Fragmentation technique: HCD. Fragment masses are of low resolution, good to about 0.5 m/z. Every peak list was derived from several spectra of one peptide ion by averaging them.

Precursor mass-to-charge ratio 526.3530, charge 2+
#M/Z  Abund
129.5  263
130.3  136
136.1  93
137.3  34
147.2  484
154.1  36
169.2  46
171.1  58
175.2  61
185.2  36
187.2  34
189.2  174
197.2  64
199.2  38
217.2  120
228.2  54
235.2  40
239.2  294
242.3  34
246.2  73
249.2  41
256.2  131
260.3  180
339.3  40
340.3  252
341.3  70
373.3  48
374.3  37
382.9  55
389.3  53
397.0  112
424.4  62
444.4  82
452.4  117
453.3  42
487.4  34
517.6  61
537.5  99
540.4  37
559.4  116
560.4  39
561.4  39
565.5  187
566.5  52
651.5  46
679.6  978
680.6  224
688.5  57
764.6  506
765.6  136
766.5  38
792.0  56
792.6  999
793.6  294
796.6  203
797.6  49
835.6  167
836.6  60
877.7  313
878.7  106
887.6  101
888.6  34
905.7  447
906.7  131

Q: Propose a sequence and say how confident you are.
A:
1. VRPVINLIK [0.99]

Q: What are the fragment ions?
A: 147.2 -> y1, 228.2 -> a2, 239.2 -> b2-17, 242.3 -> y2-18, 256.2 -> b2, 260.3 -> y2, 340.3 -> b6(2+), 373.3 -> y3, 397.0 -> b7(2+), 424.4 -> a4, 452.4 -> b4, 453.3 -> b4 13C, 487.4 -> y4, 537.5 -> a5, 565.5 -> b5, 566.5 -> b5 13C, 651.5 -> a6, 679.6 -> b6, 680.6 -> b6 13C, 792.6 -> b7, 793.6 -> b7 13C, 796.6 -> y7, 797.6 -> y7 13C, 887.6 -> b8-18, 905.7 -> b8, 906.7 -> b8 13C